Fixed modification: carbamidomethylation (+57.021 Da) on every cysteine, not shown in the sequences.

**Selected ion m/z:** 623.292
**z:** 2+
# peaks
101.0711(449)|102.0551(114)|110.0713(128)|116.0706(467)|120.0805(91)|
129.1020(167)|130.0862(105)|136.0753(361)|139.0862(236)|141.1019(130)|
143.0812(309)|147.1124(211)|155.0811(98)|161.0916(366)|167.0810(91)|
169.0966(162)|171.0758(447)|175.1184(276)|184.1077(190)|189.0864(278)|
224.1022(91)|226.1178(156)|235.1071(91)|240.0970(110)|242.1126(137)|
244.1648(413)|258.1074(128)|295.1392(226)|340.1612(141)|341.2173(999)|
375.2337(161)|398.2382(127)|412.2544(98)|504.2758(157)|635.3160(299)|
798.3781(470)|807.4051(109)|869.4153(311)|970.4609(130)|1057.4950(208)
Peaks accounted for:
m/z 175.1184: y1 +R
m/z 375.2337: y3 +LS
m/z 504.2758: y4 +E
m/z 635.3160: y5 +M
m/z 798.3781: y6 +Y
m/z 869.4153: y7 +A
m/z 970.4609: y8 +T
m/z 1057.4950: y9 +S
m/z 189.0864: b2 +ST
m/z 171.0758: b2-H2O
m/z 258.1074: b3-H2O
m/z 161.0916: a2
m/z 102.0551: imm. E
m/z 136.0753: imm. Y
Match: STSTAYMELSR
Confidence: 99%
PTMs: none
Elemental formula: C51H84N14O20S
Monoisotopic mass: 1244.5707 Da
Cleavages seen: 8 of 10
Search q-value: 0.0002
Organism: Rattus norvegicus
Neutral mass: 1244.569 Da

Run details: The sample derives from Rattus norvegicus. Conditions of this sample: method: nanoLC-MS/MS, data-dependent acquisition, label-free. Digestion: trypsin.